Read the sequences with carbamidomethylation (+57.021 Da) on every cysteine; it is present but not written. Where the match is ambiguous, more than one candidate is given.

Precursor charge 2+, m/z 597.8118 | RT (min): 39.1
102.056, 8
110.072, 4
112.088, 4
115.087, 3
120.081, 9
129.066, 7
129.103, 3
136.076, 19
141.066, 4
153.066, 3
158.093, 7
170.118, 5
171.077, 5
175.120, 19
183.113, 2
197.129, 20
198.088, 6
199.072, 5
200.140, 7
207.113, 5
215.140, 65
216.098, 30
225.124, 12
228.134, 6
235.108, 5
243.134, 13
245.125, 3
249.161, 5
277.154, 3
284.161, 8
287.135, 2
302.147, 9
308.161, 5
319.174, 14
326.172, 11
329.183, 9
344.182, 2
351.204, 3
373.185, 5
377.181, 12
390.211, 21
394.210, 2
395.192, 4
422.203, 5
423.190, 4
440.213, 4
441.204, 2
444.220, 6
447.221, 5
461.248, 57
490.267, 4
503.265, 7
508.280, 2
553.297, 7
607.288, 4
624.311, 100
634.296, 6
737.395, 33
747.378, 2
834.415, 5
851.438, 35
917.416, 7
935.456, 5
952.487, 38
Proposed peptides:
  ELTNLYAAGSR [99%]
Elemental formula: C51H83N15O18 | Precursor error: +4.2 ppm | Matched intensity: 81% | Cleavages seen: 8 of 10 | From protein: Protein-glutamate methylesterase/protein-glutamine glutaminase (cheB, A0A0B7GRT4) | Location: 321-331
Fragment ions: a1 102.056, immonium R-NH3 112.088, int. AG 129.066, immonium Y 136.076, y1-NH3 158.093, y1 175.120, int. TN-H2O 198.088, int. NL-CO 200.140, int. YA-CO 207.113, a2 215.140, int. TN 216.098, b2-H2O 225.124, int. NL 228.134, int. YA 235.108, b2 243.134, y2-NH3 245.125, int. LY-CO 249.161, int. LY 277.154, int. AAGS 287.135, y3-NH3 302.147, y3 319.174, b3-H2O 326.172, int. LTN 329.183, b3 344.182, y4-NH3 373.185, y4 390.211, b4-H2O 440.213, b4-NH3 441.204, y5-NH3 444.220, y5 461.248, b5-H2O 553.297, y6-NH3 607.288, y6 624.311, y7 737.395, y8-NH3 834.415, y8 851.438, y9-NH3 935.456, y9 952.487

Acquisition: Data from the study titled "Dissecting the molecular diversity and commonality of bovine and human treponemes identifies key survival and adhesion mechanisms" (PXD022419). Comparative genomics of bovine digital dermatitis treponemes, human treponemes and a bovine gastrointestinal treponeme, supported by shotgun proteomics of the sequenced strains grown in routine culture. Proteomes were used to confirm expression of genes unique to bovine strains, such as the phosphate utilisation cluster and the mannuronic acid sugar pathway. Conditions of this sample: material: cell pellet. Digested with trypsin. The mass spectrometer was Q Exactive.